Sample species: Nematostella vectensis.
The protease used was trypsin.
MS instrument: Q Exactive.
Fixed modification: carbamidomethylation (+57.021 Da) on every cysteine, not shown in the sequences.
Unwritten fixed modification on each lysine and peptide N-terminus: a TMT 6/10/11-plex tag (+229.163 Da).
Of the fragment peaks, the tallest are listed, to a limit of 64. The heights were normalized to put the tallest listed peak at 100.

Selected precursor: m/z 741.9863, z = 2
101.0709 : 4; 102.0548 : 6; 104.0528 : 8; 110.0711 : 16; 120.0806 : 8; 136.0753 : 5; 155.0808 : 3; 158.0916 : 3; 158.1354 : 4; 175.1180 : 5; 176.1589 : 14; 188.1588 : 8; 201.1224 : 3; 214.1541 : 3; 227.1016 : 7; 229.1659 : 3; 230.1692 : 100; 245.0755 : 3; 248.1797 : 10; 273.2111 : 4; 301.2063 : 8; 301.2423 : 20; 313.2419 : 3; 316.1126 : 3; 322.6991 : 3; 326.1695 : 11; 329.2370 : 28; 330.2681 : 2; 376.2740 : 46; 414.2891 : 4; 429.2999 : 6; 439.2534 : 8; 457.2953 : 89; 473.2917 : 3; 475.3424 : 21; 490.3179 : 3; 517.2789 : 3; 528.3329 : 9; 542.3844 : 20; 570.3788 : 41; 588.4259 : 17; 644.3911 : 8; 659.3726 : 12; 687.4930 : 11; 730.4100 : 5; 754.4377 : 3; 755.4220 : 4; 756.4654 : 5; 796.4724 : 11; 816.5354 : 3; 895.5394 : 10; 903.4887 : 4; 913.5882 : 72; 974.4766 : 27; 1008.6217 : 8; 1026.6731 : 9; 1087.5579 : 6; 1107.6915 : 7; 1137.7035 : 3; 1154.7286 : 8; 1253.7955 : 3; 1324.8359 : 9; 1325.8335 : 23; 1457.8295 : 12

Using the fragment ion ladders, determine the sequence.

Precursor m/z = 741.9863, charge = 2+, neutral mass = 1481.958 Da.

Beginning at water plus a proton (19.018), read the y ions from the C-terminus:
y1 376.2740: +357.2562 = K(+229.16)
y2 475.3424: +99.0684 = V
y3 588.4259: +113.0835 = L/I
y4 687.4930: +99.0671 = V
y5 816.5354: +129.0424 = E
y6 913.5882: +97.0528 = P
y7 1026.6731: +113.0849 = L/I
y8 1154.7286: +128.0555 = Q
What remains between the final y ion and the whole peptide (MH+)? 328.24 = V with the terminal +229.16

From the N-terminus, the b series, with one proton (1.007) as its origin:
b1 329.2370: +328.2297 = V with the terminal +229.16
b2 457.2953: +128.0583 = Q
b3 570.3788: +113.0835 = L/I
b5 796.4724: +226.0936 = perhaps E + P (order unknown)
b6 895.5394: +99.0670 = V
b7 1008.6217: +113.0823 = L/I
b8 1107.6915: +99.0698 = V
(MH+ - H2O) less the final b ion: 357.26 = K(+229.16)

Matched peptide: VQIPEVIVK. Calculated mass: 1481.959 Da. The steps do not tell L from I, so the letters chosen there are not shown by the ladders.

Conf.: secure
Peaks accounted for: 101.07 immonium Q; 102.05 immonium E; 227.10 internal-PE; 230.17 intact tag; 301.24 a1; 326.17 internal-PEV; 329.24 b1; 376.27 y1; 429.30 a2; 439.25 internal-IPEV; 457.30 b2; 475.34 y2; 542.38 a3; 570.38 b3; 588.43 y3; 687.49 y4; 796.47 b5; 816.54 y5; 895.54 b6; 913.59 y6; 1008.62 b7; 1026.67 y7; 1107.69 b8; 1137.70 y8-NH3; 1154.73 y8